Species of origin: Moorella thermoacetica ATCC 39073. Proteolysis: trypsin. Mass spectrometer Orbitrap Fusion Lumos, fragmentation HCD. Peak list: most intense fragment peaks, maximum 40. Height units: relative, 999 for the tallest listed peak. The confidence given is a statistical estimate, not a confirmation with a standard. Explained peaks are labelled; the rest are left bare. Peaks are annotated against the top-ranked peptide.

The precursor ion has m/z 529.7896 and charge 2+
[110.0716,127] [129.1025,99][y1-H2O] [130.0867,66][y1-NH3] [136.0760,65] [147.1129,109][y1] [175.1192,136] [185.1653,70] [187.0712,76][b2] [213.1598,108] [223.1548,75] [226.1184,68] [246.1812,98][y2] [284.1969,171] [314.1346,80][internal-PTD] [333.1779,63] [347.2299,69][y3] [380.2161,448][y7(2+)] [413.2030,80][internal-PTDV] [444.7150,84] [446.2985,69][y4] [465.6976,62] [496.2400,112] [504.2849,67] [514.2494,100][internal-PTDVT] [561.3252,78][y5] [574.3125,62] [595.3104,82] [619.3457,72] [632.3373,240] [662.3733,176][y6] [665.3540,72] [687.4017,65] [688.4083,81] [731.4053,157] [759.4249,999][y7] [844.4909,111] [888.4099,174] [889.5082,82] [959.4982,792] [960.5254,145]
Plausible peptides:
1. ADIPTDVTVK	99%
Bond coverage: 8 of 9 | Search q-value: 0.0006